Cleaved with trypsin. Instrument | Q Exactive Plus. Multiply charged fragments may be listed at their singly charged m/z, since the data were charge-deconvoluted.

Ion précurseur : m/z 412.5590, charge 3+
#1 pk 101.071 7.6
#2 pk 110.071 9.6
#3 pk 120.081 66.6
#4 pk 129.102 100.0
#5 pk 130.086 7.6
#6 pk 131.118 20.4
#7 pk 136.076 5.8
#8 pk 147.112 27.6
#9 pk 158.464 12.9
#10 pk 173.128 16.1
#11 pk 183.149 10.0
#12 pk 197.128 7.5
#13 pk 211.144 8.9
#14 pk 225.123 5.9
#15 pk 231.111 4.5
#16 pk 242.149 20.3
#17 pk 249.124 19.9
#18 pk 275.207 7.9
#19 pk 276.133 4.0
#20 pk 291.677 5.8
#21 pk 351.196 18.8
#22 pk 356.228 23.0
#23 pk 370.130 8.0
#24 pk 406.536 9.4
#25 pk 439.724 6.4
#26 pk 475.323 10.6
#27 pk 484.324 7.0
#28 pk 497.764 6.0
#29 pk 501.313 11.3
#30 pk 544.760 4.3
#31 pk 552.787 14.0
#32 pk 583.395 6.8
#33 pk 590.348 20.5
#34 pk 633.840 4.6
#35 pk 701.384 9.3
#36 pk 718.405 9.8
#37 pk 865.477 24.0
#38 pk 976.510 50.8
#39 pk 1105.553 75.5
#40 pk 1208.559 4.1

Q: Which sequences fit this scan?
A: LQEFQDSLKK (prob. 99%)

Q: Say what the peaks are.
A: y1+ at 147.112, y2+ at 275.207, y4+ at 475.323, y5+ at 590.348, y6+ at 718.405, y7+ at 865.477, y8++ at 497.764, b2+ at 242.149, y1-H2O+ at 129.102, y1-NH3+ at 130.086, y6-NH3+ at 701.384, y6-NH3++ at 351.196, y8-H2O+ at 976.510, y9-NH3+ at 1105.553, y9-H2O++ at 552.787, b2-NH3+ at 225.123, int. FQ at 276.133, imm. Q at 101.071, imm. F at 120.081

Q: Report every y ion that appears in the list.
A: y1, y2, y4, y5, y6, y7 and y8.

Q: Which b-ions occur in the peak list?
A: b2.

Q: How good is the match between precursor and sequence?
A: The theoretical value, m/z 412.5592, yields a relative error of -0.5 ppm.